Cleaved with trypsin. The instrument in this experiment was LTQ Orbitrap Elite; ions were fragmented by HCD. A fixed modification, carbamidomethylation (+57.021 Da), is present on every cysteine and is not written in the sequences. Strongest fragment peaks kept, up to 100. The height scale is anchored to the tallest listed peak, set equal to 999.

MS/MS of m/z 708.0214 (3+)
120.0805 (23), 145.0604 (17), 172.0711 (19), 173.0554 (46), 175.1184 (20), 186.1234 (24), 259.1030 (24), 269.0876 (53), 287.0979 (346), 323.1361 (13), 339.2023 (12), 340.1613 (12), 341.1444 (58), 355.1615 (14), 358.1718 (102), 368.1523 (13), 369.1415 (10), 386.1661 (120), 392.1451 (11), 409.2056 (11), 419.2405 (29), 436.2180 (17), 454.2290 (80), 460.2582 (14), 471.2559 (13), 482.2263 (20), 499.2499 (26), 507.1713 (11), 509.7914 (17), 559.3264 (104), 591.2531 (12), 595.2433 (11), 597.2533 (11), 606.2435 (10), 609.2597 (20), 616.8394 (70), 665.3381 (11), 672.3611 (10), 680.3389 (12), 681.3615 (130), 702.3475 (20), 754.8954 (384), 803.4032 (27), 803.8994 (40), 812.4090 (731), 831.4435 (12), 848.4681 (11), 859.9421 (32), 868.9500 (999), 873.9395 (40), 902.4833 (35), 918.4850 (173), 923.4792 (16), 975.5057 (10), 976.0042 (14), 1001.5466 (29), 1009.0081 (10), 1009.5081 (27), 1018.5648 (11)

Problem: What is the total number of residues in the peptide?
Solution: 19 residues.

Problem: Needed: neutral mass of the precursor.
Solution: A neutral mass of 2121.042 Da follows from (m/z − 1.00728) × 3.

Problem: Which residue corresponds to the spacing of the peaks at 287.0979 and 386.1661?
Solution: Spacing 99.0682 -> valine (V), residue mass 99.0684.

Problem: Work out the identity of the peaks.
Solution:
175.12,y1
419.24,y3
848.47,y7
460.26,y8 2+
509.79,y9 2+
559.33,y10 2+
616.84,y11 2+
681.36,y12 2+
754.90,y13 2+
812.41,y14 2+
868.95,y15 2+
918.49,y16 2+
975.51,y17 2+
173.06,b2
287.10,b3
386.17,b4
499.25,b5
831.44,y7-NH3
902.48,y8-NH3
1001.55,y9-NH3
672.36,y12-H2O 2+
803.40,y14-H2O 2+
803.90,y14-NH3 2+
859.94,y15-H2O 2+
269.09,b3-H2O
368.15,b4-H2O
369.14,b4-NH3
482.23,b5-NH3
597.25,b6-NH3
145.06,a2
259.10,a3
358.17,a4
471.26,a5
702.35,precursor-NH3 3+
172.07,int GN
392.15,int DFE
507.17,int DFED
120.08,immonium F
976.00,y17 2+ isotope

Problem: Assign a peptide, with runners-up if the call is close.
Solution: DGNVLDFEDVVASSVRPFR
Assignment confidence: confident